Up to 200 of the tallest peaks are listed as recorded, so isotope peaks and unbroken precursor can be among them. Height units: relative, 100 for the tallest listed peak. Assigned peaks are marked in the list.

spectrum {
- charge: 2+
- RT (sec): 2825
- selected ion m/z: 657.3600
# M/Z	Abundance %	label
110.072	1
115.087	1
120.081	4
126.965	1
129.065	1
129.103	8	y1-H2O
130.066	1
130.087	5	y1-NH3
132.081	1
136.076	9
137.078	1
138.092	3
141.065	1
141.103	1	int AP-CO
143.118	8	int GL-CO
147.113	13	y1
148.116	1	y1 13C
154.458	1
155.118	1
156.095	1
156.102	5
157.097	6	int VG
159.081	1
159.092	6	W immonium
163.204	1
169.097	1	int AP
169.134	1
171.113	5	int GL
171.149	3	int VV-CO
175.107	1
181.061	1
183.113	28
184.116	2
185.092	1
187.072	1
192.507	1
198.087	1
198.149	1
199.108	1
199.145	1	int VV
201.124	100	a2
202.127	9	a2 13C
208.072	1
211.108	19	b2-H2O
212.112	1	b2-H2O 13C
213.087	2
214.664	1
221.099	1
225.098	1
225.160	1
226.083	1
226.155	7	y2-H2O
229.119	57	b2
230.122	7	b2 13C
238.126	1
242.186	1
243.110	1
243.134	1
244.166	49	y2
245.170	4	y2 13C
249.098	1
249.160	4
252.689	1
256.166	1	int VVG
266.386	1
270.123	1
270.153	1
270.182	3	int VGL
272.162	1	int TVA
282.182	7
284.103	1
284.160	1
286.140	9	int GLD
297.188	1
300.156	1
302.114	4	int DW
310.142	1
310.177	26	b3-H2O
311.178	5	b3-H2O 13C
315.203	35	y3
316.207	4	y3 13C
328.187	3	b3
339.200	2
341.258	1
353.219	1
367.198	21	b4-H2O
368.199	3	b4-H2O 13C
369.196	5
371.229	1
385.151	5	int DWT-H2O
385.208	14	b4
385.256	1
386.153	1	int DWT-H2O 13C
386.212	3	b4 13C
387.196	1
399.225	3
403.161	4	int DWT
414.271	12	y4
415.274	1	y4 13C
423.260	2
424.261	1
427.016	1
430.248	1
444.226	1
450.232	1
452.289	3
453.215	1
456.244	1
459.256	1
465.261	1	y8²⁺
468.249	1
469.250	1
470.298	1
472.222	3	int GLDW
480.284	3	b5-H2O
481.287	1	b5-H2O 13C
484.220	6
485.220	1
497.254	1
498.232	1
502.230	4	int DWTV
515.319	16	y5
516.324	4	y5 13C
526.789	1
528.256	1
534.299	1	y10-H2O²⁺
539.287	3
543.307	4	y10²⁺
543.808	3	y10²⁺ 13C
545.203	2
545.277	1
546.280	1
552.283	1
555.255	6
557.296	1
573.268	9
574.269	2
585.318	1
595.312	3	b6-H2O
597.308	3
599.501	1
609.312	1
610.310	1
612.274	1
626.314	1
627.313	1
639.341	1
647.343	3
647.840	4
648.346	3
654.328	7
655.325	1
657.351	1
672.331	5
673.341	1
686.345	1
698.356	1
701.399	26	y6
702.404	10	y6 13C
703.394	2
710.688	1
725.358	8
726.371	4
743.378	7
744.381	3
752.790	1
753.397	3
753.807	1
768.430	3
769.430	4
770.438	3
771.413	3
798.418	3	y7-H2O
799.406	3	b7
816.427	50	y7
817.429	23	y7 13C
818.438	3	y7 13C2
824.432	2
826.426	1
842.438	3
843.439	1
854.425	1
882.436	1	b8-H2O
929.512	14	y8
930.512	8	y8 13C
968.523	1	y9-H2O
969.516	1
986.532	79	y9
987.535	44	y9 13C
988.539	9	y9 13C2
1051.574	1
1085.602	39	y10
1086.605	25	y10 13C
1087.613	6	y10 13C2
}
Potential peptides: {"EVVGLDWTVAPK": "very strong, 99%"}
Mods: none; Elemental formula: C61H96N14O18; Theoretical neutral mass: 1312.7027 Da; Protein: Uroporphyrinogen decarboxylase (UROD, P06132); Protein positions: 278-289

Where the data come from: The sample was taken from Homo sapiens. Fragmentation by HCD.